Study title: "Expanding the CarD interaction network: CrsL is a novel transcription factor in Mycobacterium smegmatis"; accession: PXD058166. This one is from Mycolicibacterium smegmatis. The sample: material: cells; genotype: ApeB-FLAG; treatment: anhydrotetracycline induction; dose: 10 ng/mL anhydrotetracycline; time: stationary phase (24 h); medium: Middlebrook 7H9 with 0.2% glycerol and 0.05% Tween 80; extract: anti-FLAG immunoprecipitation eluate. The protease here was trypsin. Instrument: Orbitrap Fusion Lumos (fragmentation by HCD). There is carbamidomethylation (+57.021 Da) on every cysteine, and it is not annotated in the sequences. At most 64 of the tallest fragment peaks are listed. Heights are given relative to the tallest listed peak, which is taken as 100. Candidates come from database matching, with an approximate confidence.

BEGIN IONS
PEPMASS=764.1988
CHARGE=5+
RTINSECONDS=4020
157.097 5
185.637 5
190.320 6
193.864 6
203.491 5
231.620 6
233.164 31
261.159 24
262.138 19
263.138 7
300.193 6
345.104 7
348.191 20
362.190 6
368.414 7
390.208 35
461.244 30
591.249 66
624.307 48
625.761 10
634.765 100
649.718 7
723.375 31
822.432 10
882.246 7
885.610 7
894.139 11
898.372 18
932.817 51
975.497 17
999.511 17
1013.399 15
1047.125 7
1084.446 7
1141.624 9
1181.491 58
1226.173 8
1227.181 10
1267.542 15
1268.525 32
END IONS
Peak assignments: 624.307 [y(6)] | 390.208 [y(4)] | 723.375 [y(7)] | 461.244 [y(5)] | 975.497 [b(28)^3+] | 894.139 [b(26)^3+] | 1226.173 [b(23)^2+] | 345.104 [int. GGDD] | 300.193 [b(3)] | 362.190 [y(7)^2+]
Interpretation: ISVLIKDTELDKAVSALHEAFGLGGDDEAVVYAGTGR
Assignment confidence: 0.90
Modifications: none
Monoisotopic mass: 3815.9581 Da
Mass error: -0.1 ppm
Cleavages seen: 8 of 36
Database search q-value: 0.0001
Neutral mass: 3815.958 Da
Order not fixed by the main ion series: I1-V3, L4-L23, G24-D26, D27-E28, A29-V30, G34-R37